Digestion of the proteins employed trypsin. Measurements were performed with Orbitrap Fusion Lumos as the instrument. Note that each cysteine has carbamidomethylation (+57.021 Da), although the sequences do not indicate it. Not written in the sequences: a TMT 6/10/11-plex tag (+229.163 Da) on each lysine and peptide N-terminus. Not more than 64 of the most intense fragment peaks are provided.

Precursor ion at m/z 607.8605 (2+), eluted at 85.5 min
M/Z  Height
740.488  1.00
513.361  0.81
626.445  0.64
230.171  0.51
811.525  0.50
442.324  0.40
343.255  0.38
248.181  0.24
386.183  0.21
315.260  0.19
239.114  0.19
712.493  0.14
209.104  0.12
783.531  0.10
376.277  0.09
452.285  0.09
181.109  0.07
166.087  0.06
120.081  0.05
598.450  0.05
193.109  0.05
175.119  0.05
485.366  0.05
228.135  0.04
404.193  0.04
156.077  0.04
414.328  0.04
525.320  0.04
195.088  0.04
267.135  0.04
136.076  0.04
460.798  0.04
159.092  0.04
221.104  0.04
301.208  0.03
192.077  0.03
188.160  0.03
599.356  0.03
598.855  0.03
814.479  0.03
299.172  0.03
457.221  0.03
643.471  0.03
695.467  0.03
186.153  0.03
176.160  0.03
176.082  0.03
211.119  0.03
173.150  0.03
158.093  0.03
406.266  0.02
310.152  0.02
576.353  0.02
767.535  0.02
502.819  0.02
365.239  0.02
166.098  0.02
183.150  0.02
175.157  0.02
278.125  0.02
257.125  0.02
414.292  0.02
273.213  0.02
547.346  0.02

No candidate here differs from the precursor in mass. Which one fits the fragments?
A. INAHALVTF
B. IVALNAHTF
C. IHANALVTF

Answer: B (IVALNAHTF). b and y ions matched: 4 for A, 10 for B and 4 for C.

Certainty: 0.99
Identified fragments: 120.081 imm. F | 166.087 y1 | 181.109 internal AH-CO | 209.104 internal AH | 211.119 internal HT-CO | 221.104 internal HT-H2O | 228.135 internal LN | 230.171 tag ion | 239.114 internal HT | 267.135 y2 | 299.172 internal ALN | 310.152 internal AHT | 315.260 a1 | 343.255 b1 | 386.183 y3-H2O | 404.193 y3 | 414.328 a2 | 442.324 b2 | 457.221 y4-H2O | 485.366 a3 | 513.361 b3 | 525.320 b8^2 | 598.450 a4 | 598.855 precursor-H2O^2 | 599.356 precursor-H2O^2 isotope | 626.445 b4 | 712.493 a5 | 740.488 b5 | 783.531 a6 | 811.525 b6